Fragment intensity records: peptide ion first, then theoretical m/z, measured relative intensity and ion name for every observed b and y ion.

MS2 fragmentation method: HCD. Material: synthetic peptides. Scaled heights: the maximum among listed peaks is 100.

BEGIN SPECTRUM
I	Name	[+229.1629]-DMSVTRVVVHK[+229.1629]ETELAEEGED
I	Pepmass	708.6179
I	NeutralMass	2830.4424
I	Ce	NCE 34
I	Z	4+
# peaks
134.0448   17 <y1>
263.0874   5 <y2>
320.1089   5 <y3>
345.1971   18 <b1>
449.1514   2 <y4>
451.9218   3 <b10(3+)>
460.2471   5 <b6(2+)>
559.3155   5 <b8(2+)>
571.0078   9 <b11(3+)>
608.8497   5 <b9(2+)>
614.0220   17 <b12(3+)>
647.7046   5 <b13(3+)>
677.3792   3 <b10(2+)>
690.7188   100 <b14(3+)>
728.4135   65 <b15(3+)>
752.0925   77 <b16(3+)>
795.1067   91 <b17(3+)>
838.1209   41 <b18(3+)>
857.1281   47 <b19(3+)>
900.1423   8 <b20(3+)>
END SPECTRUM

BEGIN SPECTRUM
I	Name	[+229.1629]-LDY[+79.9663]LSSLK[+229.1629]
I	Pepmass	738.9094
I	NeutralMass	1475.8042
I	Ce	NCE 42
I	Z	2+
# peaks
343.2543   33 <b1>
376.2757   65 <y1>
458.2812   100 <b2>
489.3598   20 <y2>
576.3918   22 <y3>
663.4238   30 <y4>
701.3109   28 <b3>
776.5079   12 <y5>
814.3950   14 <b4>
901.4269   7 <b5>
988.4590   3 <b6>
1019.5376   8 <y6>
1101.5431   2 <b7>
1134.5646   6 <y7>
END SPECTRUM

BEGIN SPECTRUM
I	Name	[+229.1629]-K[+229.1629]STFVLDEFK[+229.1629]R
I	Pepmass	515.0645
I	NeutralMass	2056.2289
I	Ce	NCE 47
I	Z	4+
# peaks
175.1190   100 <y1>
266.6920   3 <y2(2+)>
294.2177   13 <b1(2+)>
337.7337   14 <b2(2+)>
340.2263   17 <y3(2+)>
388.2575   67 <b3(2+)>
404.7476   51 <y4(2+)>
461.7917   68 <b4(2+)>
511.3260   28 <b5(2+)>
518.8030   5 <y6(2+)>
532.3768   2 <y2>
567.8680   5 <b6(2+)>
587.4281   5 <b1>
625.3815   16 <b7(2+)>
628.3797   3 <b10(3+)>
674.4601   3 <b2>
679.4453   5 <y3>
689.9028   4 <b8(2+)>
735.9113   3 <y10(2+)>
775.5078   5 <b3>
808.4879   10 <y4>
922.5762   3 <b4>
923.5148   3 <y5>
1036.5989   4 <y6>
1135.6672   2 <y7>
END SPECTRUM

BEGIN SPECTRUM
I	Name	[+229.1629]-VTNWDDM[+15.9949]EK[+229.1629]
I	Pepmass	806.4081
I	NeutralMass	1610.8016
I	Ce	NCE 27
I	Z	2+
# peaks
329.2386   100 <b1>
376.2757   67 <y1>
430.2863   33 <b2>
652.3537   100 <y3>
767.3807   67 <y4>
845.4355   67 <b5>
960.4624   100 <b6>
1283.5775   33 <y8>
END SPECTRUM

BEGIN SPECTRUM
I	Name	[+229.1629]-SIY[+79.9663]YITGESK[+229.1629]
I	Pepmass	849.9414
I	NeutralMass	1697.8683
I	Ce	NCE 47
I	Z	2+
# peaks
317.2022   100 <b1>
376.2757   19 <y1>
430.2863   52 <b2>
463.3078   25 <y2>
592.3503   5 <y3>
649.3718   15 <y4>
673.3160   34 <b3>
750.4195   15 <y5>
836.3793   11 <b4>
863.5035   5 <y6>
949.4634   2 <b5>
1026.5669   2 <y7>
END SPECTRUM

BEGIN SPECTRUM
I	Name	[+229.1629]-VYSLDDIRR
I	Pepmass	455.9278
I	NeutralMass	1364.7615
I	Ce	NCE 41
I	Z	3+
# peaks
166.1137   4 <y2(2+)>
175.1190   60 <y1>
222.6557   100 <y3(2+)>
280.1692   19 <y4(2+)>
329.2386   41 <b1>
331.2201   3 <y2>
337.6826   2 <y5(2+)>
394.2247   2 <y6(2+)>
437.7407   4 <y7(2+)>
444.3041   4 <y3>
492.3019   32 <b2>
519.2723   7 <y8(2+)>
559.3311   3 <y4>
579.3340   28 <b3>
692.4180   2 <b4>
807.4450   6 <b5>
922.4719   7 <b6>
END SPECTRUM

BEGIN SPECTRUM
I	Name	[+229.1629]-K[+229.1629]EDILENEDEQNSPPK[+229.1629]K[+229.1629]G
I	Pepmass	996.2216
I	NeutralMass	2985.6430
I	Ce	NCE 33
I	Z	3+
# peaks
416.2525   15 <b3(2+)>
433.2972   8 <y2>
444.3076   4 <y4(2+)>
472.7945   4 <b4(2+)>
492.8340   100 <y5(2+)>
529.3365   7 <b5(2+)>
536.3500   31 <y6(2+)>
587.4281   12 <b1>
593.3714   15 <y7(2+)>
593.8578   19 <b6(2+)>
650.8793   6 <b7(2+)>
657.4007   21 <y8(2+)>
715.4006   14 <b8(2+)>
716.4707   7 <b2>
721.9220   39 <y9(2+)>
772.9141   43 <b9(2+)>
779.4355   11 <y10(2+)>
790.5551   3 <y3>
831.4976   33 <b3>
837.4354   23 <b10(2+)>
843.9568   4 <y11(2+)>
887.6078   19 <y4>
900.9783   14 <y12(2+)>
901.4647   33 <b11(2+)>
958.4861   24 <b12(2+)>
965.4995   7 <y13(2+)>
984.6606   74 <y5>
1002.0021   25 <b13(2+)>
1057.6658   7 <b5>
1071.6926   20 <y6>
1078.5836   7 <y15(2+)>
1185.7356   13 <y7>
1186.7084   13 <b6>
1200.6184   3 <y17(2+)>
1277.6838   4 <b16(2+)>
1300.7513   6 <b7>
1313.7942   4 <y8>
1544.8208   11 <b9>
END SPECTRUM